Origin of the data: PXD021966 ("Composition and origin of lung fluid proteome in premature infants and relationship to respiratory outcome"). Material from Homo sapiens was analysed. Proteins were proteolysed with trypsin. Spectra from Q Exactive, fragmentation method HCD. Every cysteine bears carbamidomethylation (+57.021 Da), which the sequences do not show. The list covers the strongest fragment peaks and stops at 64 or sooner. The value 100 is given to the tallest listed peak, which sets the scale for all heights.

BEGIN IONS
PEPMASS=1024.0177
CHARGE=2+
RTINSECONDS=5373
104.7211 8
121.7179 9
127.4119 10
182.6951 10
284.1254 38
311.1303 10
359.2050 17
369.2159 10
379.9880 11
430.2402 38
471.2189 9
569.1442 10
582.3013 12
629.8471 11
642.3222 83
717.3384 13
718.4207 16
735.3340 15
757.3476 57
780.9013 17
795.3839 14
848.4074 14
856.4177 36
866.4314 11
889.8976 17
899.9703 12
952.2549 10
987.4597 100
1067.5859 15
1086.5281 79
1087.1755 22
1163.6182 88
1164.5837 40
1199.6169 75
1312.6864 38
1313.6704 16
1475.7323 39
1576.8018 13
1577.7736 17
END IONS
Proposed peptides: {"GAVDGATYILVMVDPDAPSR": "99%"}
Mass error: +5.7 ppm | Explained intensity: 58% | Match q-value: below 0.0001 | Source protein: Phosphatidylethanolamine-binding protein 4 (PEBP4, Q96S96) | Position in protein: 83-102 | Observed mass: 2046.021 Da | Cleavage: one end was not made by the enzyme
Fragment ions: 987.4597 is y9, 642.3222 is y6, 1086.5281 is y10, 1199.6169 is y11, 757.3476 is y7, 430.2402 is y4, 284.1254 is internal PDA, 1312.6864 is y12, 856.4177 is y8, 359.2050 is y3, 735.3340 is b8, 848.4074 is b9, 1576.8018 is y14, 471.2189 is b6